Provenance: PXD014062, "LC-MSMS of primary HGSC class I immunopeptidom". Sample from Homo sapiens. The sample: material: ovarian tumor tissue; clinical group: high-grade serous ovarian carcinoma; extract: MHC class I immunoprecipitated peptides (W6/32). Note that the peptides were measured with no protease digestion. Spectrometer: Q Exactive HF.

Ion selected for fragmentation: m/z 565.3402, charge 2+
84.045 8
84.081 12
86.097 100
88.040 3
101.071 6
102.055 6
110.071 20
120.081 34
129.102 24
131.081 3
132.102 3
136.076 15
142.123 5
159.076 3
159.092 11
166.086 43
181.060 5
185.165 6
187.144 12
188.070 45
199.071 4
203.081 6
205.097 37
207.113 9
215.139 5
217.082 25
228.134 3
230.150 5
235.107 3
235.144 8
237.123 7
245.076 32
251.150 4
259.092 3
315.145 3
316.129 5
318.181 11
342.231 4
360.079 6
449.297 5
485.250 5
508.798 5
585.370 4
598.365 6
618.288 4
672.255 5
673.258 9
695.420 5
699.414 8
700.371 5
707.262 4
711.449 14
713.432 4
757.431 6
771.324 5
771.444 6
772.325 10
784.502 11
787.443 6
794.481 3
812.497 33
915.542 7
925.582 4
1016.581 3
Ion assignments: y1 +W = 205.097, y2 +L = 318.181, y6 = 787.443, y7 +K = 915.542, y8 +T = 1016.581, y8++ = 508.798, b2 +IT = 215.139, b5 +KNK = 585.370, b6 +Q = 713.432, b7 +V = 812.497, b8 +L = 925.582, b6-H2O = 695.420, b7-H2O = 794.481, a2 = 187.144, a7 = 784.502, immonium Q-NH3 = 84.045, immonium K-NH3 = 84.081, immonium L/I = 86.097, immonium Q = 101.071, immonium W = 159.092
Best hit: ITKNKQVLW [99%]
Chemical formula: C53H88N14O13 | Precursor error: +0.3 ppm | Share of listed intensity explained: 40% | Backbone bonds with an ion: 7 of 8 | Protein: Signal transducer and activator of transcription 1-alpha/beta (STAT1, P42224) | Location: 294-302 | Protein's organism: Homo sapiens | Precursor neutral mass: 1128.666 Da